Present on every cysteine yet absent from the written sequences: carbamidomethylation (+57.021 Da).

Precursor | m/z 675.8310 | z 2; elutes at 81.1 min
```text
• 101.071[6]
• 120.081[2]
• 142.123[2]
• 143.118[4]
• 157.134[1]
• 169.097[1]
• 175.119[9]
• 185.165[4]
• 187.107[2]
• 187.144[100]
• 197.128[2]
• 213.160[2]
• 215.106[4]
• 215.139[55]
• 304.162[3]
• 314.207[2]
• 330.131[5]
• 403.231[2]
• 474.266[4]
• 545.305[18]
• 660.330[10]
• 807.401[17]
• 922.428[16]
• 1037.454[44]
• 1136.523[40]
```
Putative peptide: TLVDDFDAAVER (very high)
Modified residues: none
Monoisotopic mass: 1349.6463 Da
Mass error: +0.8 ppm
Bond coverage: 10 of 11
Precursor neutral mass: 1349.647 Da
Residues the ladder does not order: T1-L2
Explained peaks: immonium F = 120.081; y1 = 175.119; int(LV-CO) = 185.165; a2 = 187.144; b2-H2O = 197.128; int(LV) = 213.160; b2 = 215.139; y2 = 304.162; b3 = 314.207; int(VDD) = 330.131; y3 = 403.231; y4 = 474.266; y5 = 545.305; y6 = 660.330; y7 = 807.401; y8 = 922.428; y9 = 1037.454; y10 = 1136.523

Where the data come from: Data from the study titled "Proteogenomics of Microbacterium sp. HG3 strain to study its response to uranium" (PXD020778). The sample analysed here came from Microbacterium sp. Conditions of this sample: strain: HG3. Protease used: trypsin. Spectrometer: Q Exactive HF.